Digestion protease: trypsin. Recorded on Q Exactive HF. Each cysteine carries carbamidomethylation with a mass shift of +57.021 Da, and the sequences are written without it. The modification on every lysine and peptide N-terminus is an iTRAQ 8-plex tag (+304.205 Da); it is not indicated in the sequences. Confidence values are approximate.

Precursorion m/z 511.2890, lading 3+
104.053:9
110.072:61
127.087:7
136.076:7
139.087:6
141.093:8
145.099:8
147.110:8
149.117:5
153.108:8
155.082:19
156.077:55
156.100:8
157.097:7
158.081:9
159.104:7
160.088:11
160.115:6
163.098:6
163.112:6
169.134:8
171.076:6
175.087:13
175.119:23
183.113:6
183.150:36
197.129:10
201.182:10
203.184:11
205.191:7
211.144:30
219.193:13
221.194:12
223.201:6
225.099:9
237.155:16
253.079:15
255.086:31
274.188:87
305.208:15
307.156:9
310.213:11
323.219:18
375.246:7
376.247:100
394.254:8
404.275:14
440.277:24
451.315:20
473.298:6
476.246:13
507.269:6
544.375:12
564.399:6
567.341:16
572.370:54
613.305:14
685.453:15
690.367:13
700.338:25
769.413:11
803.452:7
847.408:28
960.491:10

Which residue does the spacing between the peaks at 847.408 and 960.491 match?
The separation is 113.083, consistent with leucine or isoleucine (L/I) at residue mass 113.084.

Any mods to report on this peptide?
None.

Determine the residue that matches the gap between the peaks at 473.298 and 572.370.
Between the peaks lies a gap of 99.072, matching valine (V), for which the residue mass is 99.068.

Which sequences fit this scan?
APVIFSHSDVR (prob. 0.99)

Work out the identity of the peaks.
110.072 -> imm. H, 169.134 -> int PV-CO, 175.119 -> y1, 197.129 -> int PV, 225.099 -> int SH, 274.188 -> y2, 307.156 -> y5++, 310.213 -> int PVI, 376.247 -> b1, 473.298 -> b2, 476.246 -> y4, 544.375 -> a3, 572.370 -> b3, 613.305 -> y5, 685.453 -> b4, 700.338 -> y6, 847.408 -> y7, 960.491 -> y8

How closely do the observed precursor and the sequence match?
The calculated m/z is 511.2893, so the error is -0.6 ppm.